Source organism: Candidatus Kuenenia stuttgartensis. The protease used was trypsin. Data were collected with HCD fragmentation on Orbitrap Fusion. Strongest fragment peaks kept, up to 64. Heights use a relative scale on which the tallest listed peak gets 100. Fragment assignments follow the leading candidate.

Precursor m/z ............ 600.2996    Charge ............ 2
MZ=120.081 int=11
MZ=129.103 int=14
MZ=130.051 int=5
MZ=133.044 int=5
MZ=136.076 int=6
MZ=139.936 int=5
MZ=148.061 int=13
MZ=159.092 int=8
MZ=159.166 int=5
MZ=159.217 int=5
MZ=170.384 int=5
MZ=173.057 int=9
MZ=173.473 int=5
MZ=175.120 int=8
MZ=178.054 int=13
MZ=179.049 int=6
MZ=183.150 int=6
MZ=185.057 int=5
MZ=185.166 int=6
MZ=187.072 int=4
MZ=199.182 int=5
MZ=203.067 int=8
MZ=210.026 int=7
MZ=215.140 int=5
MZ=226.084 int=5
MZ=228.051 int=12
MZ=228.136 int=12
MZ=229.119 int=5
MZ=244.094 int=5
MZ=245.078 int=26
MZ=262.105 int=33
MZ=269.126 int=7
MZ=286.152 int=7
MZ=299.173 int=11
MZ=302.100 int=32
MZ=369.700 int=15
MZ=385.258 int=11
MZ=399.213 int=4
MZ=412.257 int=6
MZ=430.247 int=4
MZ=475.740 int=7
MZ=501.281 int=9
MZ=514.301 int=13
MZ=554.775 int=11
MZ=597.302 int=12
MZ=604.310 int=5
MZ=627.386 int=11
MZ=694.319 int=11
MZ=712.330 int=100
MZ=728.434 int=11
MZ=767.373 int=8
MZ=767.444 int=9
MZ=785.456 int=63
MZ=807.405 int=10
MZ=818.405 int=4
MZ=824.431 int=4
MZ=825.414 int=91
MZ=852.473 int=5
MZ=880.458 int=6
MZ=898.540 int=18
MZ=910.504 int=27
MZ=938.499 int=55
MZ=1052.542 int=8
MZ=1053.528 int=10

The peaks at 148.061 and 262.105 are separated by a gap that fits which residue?
The difference is 114.044, which corresponds to asparagine (N), residue mass 114.043.

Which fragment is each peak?
y1+ 148.06
y2+ 262.11
b2+ 286.15
b5+ 597.30
b6+ 712.33
b7+ 825.41
b8+ 938.50
b9+ 1052.54
y1-H2O+ 130.05
y2-H2O+ 244.09
y2-NH3+ 245.08
y9-NH3+ 1053.53
b2-NH3+ 269.13
b6-H2O+ 694.32
b7-H2O+ 807.41
a8+ 910.50
LN internal 228.14
DI internal 229.12

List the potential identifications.
ERPVDDILNE [0.99]

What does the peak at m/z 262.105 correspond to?
m/z 262.105 is identified as y2+, representing the last 2 residues (NE), charge 1+.